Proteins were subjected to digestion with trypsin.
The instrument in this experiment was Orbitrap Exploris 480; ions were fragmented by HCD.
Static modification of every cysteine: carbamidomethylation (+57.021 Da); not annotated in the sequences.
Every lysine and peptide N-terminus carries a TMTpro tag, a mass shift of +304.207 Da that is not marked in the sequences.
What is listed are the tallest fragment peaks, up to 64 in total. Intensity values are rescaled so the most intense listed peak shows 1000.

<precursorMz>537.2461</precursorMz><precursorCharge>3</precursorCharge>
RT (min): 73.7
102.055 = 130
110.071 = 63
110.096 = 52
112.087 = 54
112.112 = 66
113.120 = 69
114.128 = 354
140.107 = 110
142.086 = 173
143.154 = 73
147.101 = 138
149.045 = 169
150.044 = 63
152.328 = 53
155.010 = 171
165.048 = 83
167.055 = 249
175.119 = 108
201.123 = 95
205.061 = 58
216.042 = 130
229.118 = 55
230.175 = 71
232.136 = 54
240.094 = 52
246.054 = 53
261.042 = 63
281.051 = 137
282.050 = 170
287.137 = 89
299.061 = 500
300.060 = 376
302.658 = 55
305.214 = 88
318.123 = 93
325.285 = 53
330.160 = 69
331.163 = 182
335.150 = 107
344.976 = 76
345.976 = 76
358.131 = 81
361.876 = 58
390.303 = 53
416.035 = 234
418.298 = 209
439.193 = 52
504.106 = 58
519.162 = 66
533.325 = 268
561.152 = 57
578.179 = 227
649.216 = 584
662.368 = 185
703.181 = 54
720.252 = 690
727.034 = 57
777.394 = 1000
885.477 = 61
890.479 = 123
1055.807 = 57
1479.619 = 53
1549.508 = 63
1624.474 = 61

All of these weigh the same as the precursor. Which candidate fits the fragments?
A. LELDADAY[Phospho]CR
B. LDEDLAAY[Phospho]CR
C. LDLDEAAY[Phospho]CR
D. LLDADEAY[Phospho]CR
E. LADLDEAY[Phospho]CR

LDEDLAAY[Phospho]CR (B).

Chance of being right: 0.99
Ion assignments:
ion	m/z
b4	777.394
y5	720.252
y4	649.216
b2	533.325
y3	578.179
b1	418.298
b3	662.368
immonium E	102.055
immonium Y(ph)	216.042
b5	890.479
y1	175.119
y2	335.150
int DL-CO	201.123
y2-NH3	318.123
whole tag	305.214
y3-NH3	561.152
int DL	229.118
immonium R-NH3	112.087
a1	390.303